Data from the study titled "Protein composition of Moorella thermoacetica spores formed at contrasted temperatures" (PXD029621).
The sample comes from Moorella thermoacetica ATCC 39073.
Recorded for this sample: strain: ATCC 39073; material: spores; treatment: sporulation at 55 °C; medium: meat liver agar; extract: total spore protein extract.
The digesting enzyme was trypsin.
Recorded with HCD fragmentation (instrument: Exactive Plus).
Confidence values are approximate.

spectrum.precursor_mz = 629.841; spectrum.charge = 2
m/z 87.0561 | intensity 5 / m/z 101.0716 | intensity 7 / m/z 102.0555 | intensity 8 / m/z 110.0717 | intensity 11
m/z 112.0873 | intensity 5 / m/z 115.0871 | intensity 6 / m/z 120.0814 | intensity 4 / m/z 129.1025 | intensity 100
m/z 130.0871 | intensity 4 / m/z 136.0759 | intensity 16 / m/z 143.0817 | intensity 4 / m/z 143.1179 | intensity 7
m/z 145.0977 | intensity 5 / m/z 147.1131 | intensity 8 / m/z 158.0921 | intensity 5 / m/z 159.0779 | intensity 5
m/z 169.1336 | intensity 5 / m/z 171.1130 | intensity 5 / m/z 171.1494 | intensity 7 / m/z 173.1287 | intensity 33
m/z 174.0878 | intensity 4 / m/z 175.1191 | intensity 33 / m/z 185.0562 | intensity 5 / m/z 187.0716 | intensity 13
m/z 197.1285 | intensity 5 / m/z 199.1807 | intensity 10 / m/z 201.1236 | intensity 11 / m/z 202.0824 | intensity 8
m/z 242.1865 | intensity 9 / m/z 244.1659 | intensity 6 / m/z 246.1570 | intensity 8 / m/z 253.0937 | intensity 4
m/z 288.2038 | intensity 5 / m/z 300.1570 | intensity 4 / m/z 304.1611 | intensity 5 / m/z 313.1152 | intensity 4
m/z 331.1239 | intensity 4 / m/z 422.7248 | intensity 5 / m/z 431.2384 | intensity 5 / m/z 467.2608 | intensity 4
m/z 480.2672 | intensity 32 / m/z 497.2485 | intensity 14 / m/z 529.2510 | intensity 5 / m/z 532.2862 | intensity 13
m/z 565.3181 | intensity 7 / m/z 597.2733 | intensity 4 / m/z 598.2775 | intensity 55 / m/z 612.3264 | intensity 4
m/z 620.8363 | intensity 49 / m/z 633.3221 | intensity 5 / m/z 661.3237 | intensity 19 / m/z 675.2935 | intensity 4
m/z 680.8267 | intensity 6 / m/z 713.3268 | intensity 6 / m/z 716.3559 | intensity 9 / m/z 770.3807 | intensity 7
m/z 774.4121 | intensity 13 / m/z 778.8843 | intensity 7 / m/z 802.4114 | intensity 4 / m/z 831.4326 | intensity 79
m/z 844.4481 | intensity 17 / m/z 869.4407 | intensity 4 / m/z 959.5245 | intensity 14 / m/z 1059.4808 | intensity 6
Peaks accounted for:
| m/z | ion |
|---|---|
| 175.12 | y1 |
| 246.16 | y2 |
| 431.24 | y4 |
| 532.29 | y5 |
| 661.32 | y6 |
| 774.41 | y7 |
| 831.43 | y8 |
| 959.52 | y9 |
| 480.27 | y9²⁺ |
| 565.32 | y11²⁺ |
| 187.07 | b2 |
| 300.16 | b3 |
| 158.09 | y1-NH3 |
| 467.26 | b5-H2O |
| 102.06 | a1 |
| 159.08 | a2 |
| 620.84 | precursor-H2O²⁺ |
| 101.07 | Imm-Q |
| 112.09 | Imm-R-NH3 |
Rank 1: EGLKGLETGQAR - high, 99%
Modified residues: none | Formula: C52H91N17O19 | Share of listed intensity explained: 41% | Bonds covered: 10 of 11 | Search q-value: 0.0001 | Observed mass: 1257.667 Da | Order taken from the database: G9-Q10